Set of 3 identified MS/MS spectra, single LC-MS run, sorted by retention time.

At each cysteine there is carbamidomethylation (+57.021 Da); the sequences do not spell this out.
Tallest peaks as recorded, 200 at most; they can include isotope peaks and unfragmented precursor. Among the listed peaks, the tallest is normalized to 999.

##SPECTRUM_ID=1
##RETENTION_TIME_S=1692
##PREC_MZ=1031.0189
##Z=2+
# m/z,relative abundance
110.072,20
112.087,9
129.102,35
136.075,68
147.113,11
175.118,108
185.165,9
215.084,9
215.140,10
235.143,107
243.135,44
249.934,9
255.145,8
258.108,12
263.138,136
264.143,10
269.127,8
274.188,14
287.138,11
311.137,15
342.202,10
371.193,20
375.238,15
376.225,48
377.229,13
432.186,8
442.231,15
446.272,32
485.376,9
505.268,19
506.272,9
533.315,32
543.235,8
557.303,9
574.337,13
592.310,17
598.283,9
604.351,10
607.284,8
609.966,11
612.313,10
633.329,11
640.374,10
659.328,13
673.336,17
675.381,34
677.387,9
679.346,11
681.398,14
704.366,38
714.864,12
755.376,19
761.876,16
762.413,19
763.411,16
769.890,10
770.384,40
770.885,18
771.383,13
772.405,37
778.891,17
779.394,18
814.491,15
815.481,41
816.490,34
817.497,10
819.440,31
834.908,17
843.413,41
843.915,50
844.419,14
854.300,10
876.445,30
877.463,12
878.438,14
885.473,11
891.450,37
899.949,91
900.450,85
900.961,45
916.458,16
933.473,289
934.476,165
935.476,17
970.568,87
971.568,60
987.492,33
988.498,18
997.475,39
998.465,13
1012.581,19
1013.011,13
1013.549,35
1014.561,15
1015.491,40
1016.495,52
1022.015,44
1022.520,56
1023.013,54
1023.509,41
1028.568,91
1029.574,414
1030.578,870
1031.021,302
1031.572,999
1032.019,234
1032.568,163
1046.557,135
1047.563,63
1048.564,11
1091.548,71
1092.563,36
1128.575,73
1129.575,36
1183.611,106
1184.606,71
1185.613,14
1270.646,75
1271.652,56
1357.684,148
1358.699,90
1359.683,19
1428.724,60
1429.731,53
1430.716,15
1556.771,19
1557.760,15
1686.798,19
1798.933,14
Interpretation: YVLEQASSHIGNSTQATVR (prob. 99%)
Mods: none | Mass error: -2.6 ppm | Cleavages seen: 17 of 18 | Residues the ladder does not order: Y1-V2
Assignments:
110.072 imm. H
112.087 imm. R-NH3
136.075 imm. Y
175.118 y1+
215.140 int(LE-CO)
235.143 a2+
243.135 int(LE)
258.108 int(EQ)
263.138 b2+
264.143 b2+ iso1
269.127 int(QAS-H2O)
274.188 y2+
287.138 int(QAS)
342.202 int(VLE)
371.193 int(LEQ)
375.238 y3+
376.225 b3+
377.229 b3+ iso1
442.231 int(LEQA)
446.272 y4+
505.268 b4+
506.272 b4+ iso1
557.303 y5-NH3+
574.337 y5+
592.310 y11++
633.329 b5+
675.381 y6+
679.346 y13++
704.366 b6+
714.864 y14++
762.413 y7+
763.411 y7+ iso1
769.890 y15-H2O++
770.384 y15-NH3++
770.885 y15-NH3++ iso1
771.383 y15-NH3++ iso2
778.891 y15++
779.394 y15++ iso1
834.908 b16-H2O++
843.413 y16++
843.915 b16++
844.419 b16++ iso1
876.445 y8+
878.438 b8+
891.450 y17-NH3++
899.949 y17++
900.450 y17++ iso1
916.458 y9-NH3+
933.473 y9+
934.476 y9+ iso1
935.476 y9+ iso2
987.492 a9+
988.498 a9+ iso1
997.475 b9-H2O+
998.465 b9-NH3+
1015.491 b9+
1022.015 parent-H2O++
1022.520 parent-H2O++ iso1
1023.013 parent-H2O++ iso2
1023.509 parent-H2O++ iso3
1028.568 y10-H2O+
1031.021 parent++
1046.557 y10+
1047.563 y10+ iso1
1048.564 y10+ iso2
1128.575 b10+
1129.575 b10+ iso1
1183.611 y11+
1184.606 y11+ iso1
1185.613 y11+ iso2
1270.646 y12+
1271.652 y12+ iso1
1357.684 y13+
1358.699 y13+ iso1
1428.724 y14+
1429.731 y14+ iso1
1556.771 y15+
1686.798 b16+
1798.933 y17+

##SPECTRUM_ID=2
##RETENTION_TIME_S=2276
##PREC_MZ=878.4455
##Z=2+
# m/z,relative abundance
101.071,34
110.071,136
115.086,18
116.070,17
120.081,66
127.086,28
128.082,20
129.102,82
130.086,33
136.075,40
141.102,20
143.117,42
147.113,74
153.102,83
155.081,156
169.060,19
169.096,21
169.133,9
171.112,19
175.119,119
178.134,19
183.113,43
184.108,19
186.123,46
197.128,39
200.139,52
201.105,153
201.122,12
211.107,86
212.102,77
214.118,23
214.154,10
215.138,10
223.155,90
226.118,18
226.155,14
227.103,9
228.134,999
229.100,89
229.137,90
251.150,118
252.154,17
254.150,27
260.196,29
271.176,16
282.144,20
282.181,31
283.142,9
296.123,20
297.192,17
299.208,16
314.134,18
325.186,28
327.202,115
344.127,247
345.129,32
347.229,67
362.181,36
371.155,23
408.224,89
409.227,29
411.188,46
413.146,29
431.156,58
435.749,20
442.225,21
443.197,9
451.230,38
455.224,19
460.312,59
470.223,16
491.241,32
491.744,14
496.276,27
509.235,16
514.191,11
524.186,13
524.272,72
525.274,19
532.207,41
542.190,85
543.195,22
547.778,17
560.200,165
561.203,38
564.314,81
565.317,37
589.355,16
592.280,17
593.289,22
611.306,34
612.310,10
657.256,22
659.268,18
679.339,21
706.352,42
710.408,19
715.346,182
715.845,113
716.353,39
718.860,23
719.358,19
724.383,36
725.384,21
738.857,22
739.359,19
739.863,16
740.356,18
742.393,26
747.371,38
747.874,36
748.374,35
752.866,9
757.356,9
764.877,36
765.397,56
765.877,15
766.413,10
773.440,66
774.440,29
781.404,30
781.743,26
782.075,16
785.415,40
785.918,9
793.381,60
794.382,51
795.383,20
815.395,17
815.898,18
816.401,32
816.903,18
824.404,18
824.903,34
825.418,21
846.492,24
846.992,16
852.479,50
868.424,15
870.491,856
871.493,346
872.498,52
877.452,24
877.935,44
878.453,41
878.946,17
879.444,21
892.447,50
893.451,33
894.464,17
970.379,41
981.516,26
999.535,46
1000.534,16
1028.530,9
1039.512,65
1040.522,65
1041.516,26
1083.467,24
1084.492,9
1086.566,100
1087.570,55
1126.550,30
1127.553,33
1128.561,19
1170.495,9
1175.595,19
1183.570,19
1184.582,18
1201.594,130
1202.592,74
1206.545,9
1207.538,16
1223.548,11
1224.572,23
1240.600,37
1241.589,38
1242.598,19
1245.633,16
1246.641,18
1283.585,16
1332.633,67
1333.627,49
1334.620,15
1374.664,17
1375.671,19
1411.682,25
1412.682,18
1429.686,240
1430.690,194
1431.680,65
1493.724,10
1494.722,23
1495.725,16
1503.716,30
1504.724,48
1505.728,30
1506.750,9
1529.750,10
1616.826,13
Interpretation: INVPMDSEPPSEISLK (prob. 99%)
Mods: none | Mass error: +0.2 ppm | Cleavages seen: 13 of 15 | Residues the ladder does not order: I1-N2, P10-S11
Assignments:
129.102 y1-H2O+
130.086 y1-NH3+
147.113 y1+
169.133 int(VP-CO)
183.113 int(IS-H2O)
186.123 int(NV-CO)
197.128 int(VP)
200.139 a2+
201.105 int(PM-CO)
201.122 int(IS)
211.107 b2-NH3+
214.118 int(NV)
227.103 int(EP)
228.134 b2+
229.100 int(PM)
229.137 b2+ iso1
260.196 y2+
282.144 int(PPS)
296.123 int(SEP-H2O)
299.208 a3+
314.134 int(SEP)
327.202 b3+
344.127 int(PMD)
345.129 int(PMD) iso1
347.229 y3+
411.188 int(SEPP)
431.156 int(PMDS)
435.749 y8++
443.197 int(VPMD)
460.312 y4+
524.272 int(PPSEI)
525.274 int(PPSEI) iso1
560.200 int(PMDSE)
561.203 int(PMDSE) iso1
589.355 y5+
611.306 int(PPSEIS)
612.310 int(PPSEIS) iso1
657.256 int(PMDSEP)
715.346 y13++
715.845 y13++ iso1
716.353 y13++ iso2
757.356 b7+
764.877 y14++
773.440 y7+
774.440 y7+ iso1
852.479 y8-H2O+
870.491 y8+
871.493 y8+ iso1
872.498 y8+ iso2
981.516 y9-H2O+
999.535 y9+
1000.534 y9+ iso1
1086.566 y10+
1087.570 y10+ iso1
1201.594 y11+
1202.592 y11+ iso1
1332.633 y12+
1333.627 y12+ iso1
1334.620 y12+ iso2
1411.682 y13-H2O+
1412.682 y13-H2O+ iso1
1429.686 y13+
1430.690 y13+ iso1

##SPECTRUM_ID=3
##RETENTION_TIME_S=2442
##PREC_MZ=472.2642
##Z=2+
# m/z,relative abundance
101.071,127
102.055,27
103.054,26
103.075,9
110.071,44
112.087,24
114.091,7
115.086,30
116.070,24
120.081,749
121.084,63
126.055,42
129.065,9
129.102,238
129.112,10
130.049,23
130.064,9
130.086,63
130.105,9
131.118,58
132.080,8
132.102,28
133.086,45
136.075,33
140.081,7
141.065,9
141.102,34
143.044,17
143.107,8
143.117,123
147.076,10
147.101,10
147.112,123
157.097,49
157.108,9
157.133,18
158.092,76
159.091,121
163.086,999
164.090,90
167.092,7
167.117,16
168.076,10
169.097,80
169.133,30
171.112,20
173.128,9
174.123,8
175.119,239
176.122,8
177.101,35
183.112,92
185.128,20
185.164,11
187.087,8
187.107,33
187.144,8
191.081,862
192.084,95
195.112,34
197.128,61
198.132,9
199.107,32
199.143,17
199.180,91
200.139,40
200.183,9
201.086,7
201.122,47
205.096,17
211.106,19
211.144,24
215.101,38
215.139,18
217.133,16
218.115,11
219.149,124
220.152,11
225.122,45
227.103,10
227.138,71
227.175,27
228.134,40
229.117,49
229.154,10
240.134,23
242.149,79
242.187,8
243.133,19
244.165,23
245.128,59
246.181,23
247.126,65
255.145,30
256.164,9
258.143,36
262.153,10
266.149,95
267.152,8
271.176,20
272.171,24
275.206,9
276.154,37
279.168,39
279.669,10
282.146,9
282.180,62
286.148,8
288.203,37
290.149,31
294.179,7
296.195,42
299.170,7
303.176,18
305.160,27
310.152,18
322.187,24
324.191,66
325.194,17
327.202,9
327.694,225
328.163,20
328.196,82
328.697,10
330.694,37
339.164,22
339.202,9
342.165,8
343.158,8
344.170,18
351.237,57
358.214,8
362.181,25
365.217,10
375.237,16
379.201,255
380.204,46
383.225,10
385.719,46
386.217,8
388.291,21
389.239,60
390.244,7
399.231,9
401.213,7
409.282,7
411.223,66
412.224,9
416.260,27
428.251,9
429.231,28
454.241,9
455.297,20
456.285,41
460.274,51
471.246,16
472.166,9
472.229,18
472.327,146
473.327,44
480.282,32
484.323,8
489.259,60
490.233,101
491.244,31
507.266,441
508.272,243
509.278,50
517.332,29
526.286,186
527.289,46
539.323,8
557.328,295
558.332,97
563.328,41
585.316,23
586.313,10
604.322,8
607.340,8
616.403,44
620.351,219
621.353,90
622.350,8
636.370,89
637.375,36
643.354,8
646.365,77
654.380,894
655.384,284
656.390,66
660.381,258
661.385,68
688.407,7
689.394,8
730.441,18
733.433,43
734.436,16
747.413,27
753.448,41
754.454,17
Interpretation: [Carbamyl]-FVPPALEK (prob. 99%)
Mods: carbamylation on the N-terminus | Mass error: -3.8 ppm | Cleavages seen: 7 of 7 | Residues the ladder does not order: none
Assignments:
102.055 imm. E
120.081 imm. F
121.084 imm. F iso1
129.102 y1-H2O+
130.086 y1-NH3+
141.102 int(PA-CO)
147.112 y1+
157.133 int(AL-CO)
163.086 a1+
164.090 a1+ iso1
167.117 int(PP-CO)
169.097 int(PA)
169.133 int(VP-CO)
185.128 int(AL)
191.081 b1+
192.084 b1+ iso1
195.112 int(PP)
197.128 int(VP)
198.132 int(VP) iso1
215.139 int(LE-CO)
225.122 int(LE-H2O)
243.133 int(LE)
258.143 y2-H2O+
262.153 a2+
266.149 int(PPA)
267.152 int(PPA) iso1
276.154 y2+
279.168 y5++
279.669 y5++ iso1
282.180 int(PAL)
290.149 b2+
294.179 int(VPP)
327.694 y6++
328.196 y6++ iso1
328.697 y6++ iso2
365.217 int(VPPA)
389.239 y3+
390.244 y3+ iso1
411.223 int(PALE)
412.224 int(PALE) iso1
460.274 y4+
508.272 int(PPALE)
509.278 int(PPALE) iso1
557.328 y5+
558.332 y5+ iso1
636.370 y6-H2O+
637.375 y6-H2O+ iso1
654.380 y6+
655.384 y6+ iso1
656.390 y6+ iso2
753.448 y7+
754.454 y7+ iso1

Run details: Taxon: Homo sapiens. Recorded for this sample: run type: fraction series; strain: MHCC97H; material: cells; health: hepatocellular carcinoma; method: Q Exactive, data-dependent LC-MS/MS. Peptides were fragmented with HCD.